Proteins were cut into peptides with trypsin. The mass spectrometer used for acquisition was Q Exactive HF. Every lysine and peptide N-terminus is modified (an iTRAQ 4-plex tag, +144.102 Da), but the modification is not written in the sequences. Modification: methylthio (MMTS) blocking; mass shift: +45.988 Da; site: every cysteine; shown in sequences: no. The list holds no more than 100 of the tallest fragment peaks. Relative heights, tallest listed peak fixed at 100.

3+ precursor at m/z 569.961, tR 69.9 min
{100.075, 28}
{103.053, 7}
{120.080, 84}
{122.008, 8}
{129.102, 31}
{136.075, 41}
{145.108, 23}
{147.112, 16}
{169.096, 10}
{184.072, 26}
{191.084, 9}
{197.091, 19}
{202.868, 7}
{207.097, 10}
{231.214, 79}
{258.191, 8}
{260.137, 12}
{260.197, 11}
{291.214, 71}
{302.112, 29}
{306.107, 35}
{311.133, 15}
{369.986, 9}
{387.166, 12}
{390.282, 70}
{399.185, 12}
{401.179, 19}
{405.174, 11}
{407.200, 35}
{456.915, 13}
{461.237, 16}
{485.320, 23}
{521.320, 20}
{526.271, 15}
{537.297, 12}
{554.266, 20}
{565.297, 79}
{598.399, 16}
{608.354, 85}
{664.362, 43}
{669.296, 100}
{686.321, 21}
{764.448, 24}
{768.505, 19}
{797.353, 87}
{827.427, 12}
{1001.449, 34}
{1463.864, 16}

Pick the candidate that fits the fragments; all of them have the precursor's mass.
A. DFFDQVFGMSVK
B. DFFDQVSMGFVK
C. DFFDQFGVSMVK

C: DFFDQFGVSMVK.

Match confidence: 99%
Assigned peaks:
ion	m/z
y_1	291.21
y_2	390.28
y_3	521.32
y_4	608.35
y_6	764.45
b_1	260.14
b_2	407.20
b_3	554.27
b_4	669.30
b_5	797.35
b_7	1001.45
a_3	526.27
immonium F	120.08
whole tag	145.11